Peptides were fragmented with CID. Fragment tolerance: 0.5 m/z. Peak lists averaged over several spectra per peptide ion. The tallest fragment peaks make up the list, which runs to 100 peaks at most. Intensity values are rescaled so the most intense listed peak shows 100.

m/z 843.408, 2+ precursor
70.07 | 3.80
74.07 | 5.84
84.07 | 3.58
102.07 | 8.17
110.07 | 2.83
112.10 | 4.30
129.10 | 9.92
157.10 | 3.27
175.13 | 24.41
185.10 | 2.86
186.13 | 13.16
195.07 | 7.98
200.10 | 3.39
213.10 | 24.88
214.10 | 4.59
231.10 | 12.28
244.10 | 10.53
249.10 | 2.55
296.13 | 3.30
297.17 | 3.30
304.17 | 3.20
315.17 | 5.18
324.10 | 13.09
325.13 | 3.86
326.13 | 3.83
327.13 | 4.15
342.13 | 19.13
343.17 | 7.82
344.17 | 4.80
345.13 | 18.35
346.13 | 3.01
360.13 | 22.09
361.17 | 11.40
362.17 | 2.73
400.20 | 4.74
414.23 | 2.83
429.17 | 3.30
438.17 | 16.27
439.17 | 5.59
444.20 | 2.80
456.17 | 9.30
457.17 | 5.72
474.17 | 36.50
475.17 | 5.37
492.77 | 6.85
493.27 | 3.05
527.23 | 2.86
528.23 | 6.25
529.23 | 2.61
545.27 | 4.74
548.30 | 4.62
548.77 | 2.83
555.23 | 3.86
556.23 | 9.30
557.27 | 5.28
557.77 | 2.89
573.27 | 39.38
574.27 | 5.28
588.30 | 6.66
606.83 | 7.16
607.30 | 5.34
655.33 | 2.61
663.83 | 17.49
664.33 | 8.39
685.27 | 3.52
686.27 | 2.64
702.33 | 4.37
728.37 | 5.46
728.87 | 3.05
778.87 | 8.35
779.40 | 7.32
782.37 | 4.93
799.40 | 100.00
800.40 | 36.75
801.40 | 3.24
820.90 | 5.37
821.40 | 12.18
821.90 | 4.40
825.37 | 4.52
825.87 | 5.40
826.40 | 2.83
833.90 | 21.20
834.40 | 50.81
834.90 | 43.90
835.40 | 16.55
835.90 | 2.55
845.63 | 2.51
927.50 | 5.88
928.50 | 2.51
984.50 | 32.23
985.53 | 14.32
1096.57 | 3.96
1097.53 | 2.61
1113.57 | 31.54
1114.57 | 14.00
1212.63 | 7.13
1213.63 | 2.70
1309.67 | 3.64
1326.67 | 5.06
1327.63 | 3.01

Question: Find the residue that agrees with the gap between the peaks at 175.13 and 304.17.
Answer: Between the peaks lies a gap of 129.04, matching glutamate (E), for which the residue mass is 129.04.

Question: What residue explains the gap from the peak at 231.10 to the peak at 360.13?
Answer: A residue mass of 129.04, that of glutamate (E), matches the observed gap of 129.03.

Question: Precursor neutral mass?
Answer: First m/z − 1.00728, then × 2: 1684.801 Da.

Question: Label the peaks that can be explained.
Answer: y(1)+ (175.13), y(2)+ (304.17), y(3)+ (361.17), y(5)+ (588.30), y(7)+ (799.40), y(7)++ (400.20), y(8)+ (927.50), y(9)+ (984.50), y(10)+ (1113.57), y(12)+ (1326.67), y(12)++ (664.33), y(13)++ (728.37), y(14)++ (778.87), b(2)+ (231.10), b(3)+ (360.13), b(5)+ (573.27), y(1)-H2O+ (157.10), y(7)-NH3+ (782.37), y(10)-NH3+ (1096.57), y(12)-NH3+ (1309.67), b(2)-H2O+ (213.10), b(3)-H2O+ (342.13), b(4)-H2O+ (456.17), b(5)-H2O+ (555.23), b(5)-NH3+ (556.23), b(6)-NH3+ (685.27), a(1)+ (102.07), a(5)+ (545.27), b(4)+ or y(4)+ (474.17), precursor-H2O++ (834.40), imm. P (70.07), y(3)+ isotope (362.17), b(5)+ isotope (574.27), y(7)+ isotope (800.40), y(8)+ isotope (928.50), y(9)+ isotope (985.53), y(10)-NH3+ isotope (1097.53), y(10)+ isotope (1114.57), y(12)+ isotope (1327.63)

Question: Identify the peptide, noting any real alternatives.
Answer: {"[Acetyl]-STENVEGKPNNLGER": "fairly high", "[Acetyl]-STENVEGKPNLNGER": "very low"}

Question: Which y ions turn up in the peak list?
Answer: y1, y2, y3, y5, y7, y8, y9, y10, y12, y13 and y14.

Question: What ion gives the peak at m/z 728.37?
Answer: The signal at m/z 728.37 is annotated y(13)++: the last 13 residues (ENVEGKPNNLGER), charge 2+.